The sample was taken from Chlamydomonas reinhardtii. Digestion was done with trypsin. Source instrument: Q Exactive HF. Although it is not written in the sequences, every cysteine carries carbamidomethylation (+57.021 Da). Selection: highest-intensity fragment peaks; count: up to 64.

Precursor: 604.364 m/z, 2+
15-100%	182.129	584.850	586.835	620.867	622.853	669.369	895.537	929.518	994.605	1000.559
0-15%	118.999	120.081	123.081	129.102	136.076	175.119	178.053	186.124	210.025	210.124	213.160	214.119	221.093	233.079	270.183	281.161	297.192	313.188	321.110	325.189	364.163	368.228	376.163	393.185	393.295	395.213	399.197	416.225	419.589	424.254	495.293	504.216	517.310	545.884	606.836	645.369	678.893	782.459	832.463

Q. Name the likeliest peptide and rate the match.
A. NVVLLPGVPGSR (0.99)

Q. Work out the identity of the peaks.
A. {"y1": 175.119, "a2": 186.124, "b2": 214.119, "b3": 313.188, "y4-17": 399.197, "y4": 416.225, "y7": 669.369, "y8": 782.459, "y9": 895.537, "y10": 994.605}

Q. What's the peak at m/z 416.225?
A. m/z 416.225 represents y4, namely the last 4 residues (PGSR), charge 1+.